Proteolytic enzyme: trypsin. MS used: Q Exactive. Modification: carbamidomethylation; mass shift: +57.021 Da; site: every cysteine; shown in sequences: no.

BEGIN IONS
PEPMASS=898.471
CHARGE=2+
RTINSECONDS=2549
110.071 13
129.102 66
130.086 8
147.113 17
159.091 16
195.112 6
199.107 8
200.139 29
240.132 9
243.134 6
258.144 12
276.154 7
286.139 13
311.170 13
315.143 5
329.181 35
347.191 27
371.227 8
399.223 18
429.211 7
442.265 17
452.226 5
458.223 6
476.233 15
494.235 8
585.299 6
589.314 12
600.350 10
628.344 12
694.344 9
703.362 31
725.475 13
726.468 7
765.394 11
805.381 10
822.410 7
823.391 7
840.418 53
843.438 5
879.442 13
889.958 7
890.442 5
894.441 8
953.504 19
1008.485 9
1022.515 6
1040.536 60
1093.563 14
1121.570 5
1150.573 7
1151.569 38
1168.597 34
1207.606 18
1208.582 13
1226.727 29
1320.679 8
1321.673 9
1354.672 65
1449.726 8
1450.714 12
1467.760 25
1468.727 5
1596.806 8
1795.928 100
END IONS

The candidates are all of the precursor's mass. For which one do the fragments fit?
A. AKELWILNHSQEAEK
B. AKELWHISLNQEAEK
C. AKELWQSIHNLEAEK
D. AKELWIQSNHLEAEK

C fits best. In terms of matched b and y ions, the counts are 13 for A, 14 for B, 18 for C and 16 for D.

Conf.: high
Peaks accounted for:
1795.928 → parent+
129.102 → y1-H2O+
1354.672 → y11+
1040.536 → y9+
840.418 → y7+
1151.569 → y10-NH3+
329.181 → b3+
1168.597 → y10+
703.362 → y6+
200.139 → b2+
347.191 → y3+
1467.760 → y12+
953.504 → y8+
442.265 → b4+
147.113 → y1+
159.091 → immonium W
476.233 → y4+
311.170 → b3-H2O+
110.071 → immonium H
589.314 → y5+
258.144 → y2-H2O+
628.344 → b5+
600.350 → a5+
1596.806 → y13+
494.235 → HNLE internal
130.086 → y1-NH3+
371.227 → KEL internal
823.391 → y7-NH3+
822.410 → y7-H2O+
1150.573 → y10-H2O+
889.958 → parent-NH3++
276.154 → y2+
429.211 → ELW internal
243.134 → EL internal
1022.515 → y9-H2O+
458.223 → y4-H2O+
843.438 → b7+
315.143 → WQ internal
452.226 → SIHN internal